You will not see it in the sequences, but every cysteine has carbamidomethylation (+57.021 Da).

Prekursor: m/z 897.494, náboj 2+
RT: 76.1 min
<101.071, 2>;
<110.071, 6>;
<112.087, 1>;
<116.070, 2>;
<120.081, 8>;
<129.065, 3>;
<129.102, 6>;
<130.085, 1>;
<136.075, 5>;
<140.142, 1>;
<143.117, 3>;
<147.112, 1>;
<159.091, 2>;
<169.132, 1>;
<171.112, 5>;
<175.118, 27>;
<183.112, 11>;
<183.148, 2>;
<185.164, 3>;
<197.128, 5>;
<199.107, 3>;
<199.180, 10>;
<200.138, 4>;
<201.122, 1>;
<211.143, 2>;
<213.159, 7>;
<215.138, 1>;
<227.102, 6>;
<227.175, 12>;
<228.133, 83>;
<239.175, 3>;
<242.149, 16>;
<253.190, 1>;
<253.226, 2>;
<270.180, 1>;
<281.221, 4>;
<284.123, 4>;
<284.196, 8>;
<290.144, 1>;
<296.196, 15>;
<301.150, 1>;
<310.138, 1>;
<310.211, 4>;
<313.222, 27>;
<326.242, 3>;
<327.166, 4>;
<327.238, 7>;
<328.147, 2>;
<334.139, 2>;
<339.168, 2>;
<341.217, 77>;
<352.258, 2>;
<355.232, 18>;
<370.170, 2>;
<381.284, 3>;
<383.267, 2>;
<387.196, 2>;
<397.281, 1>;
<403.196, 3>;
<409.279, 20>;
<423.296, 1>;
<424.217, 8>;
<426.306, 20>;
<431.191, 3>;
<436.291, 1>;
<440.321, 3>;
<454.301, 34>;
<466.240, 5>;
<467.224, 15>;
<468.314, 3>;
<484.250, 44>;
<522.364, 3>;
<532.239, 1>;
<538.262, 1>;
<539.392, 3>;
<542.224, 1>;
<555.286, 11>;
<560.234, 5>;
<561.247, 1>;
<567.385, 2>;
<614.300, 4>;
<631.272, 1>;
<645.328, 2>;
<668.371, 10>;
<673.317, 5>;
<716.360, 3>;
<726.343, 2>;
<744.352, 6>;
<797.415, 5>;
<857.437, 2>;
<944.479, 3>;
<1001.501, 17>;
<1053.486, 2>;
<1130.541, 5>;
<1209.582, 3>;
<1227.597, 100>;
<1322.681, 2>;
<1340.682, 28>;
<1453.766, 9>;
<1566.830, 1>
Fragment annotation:
y1 +R 175.118
y2 +D 290.144
y3 +P 387.196
y4 +P 484.250
y5 +A 555.286
y6 +L 668.371
y7 +E 797.415
y8 +F 944.479
y9 +G 1001.501
y10 +E 1130.541
y11 +P 1227.597
y11^2+ 614.300
y12 +L 1340.682
y13 +I 1453.766
b2 +GA 129.065
b3 +V 228.133
b4 +L 341.217
b5 +I 454.301
b6 +L 567.385
y3-17 370.170
y4-18 466.240
y4-17 467.224
y5-17 538.262
y11-18 1209.582
y12-18 1322.681
b5-18 436.291
a2 101.071
a3 200.138
a4 313.222
a5 426.306
a6 539.392
int(AV-28) 143.117
int(AV) 171.112
int(LP-28) 183.148
int(VL-28) 185.164
int(PE-28) 199.107
int(LI-28) 199.180
int(LP) 211.143
int(VL) 213.159
int(PE) 227.102
int(LI) 227.175
int(PEG) 284.123
int(AVL) 284.196
int(PPD) 310.138
int(VLI) 326.242
int(EGF) 334.139
int(AVLI) 397.281
int(PEGF) 431.191
int(PEGFE) 560.234
int(PEGFEL) 673.317
imm(R-17) 112.087
imm(F) 120.081
Top hit: GAVLILPEGFELAPPDR
Probability: 99%
Formula: C83H132N20O24
Theoretical neutral mass: 1792.9723 Da
Intensity explained: 77%
Termini: one end was not made by the enzyme
Stretches of unproven order: G1-A2

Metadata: The sample originates from Arabidopsis thaliana. Conditions of this sample: genotype: FER-GFP transgenic; treatment: FER-GFP pull-down. Proteolysis: trypsin. Fragmentation: HCD; instrument: Q Exactive Plus.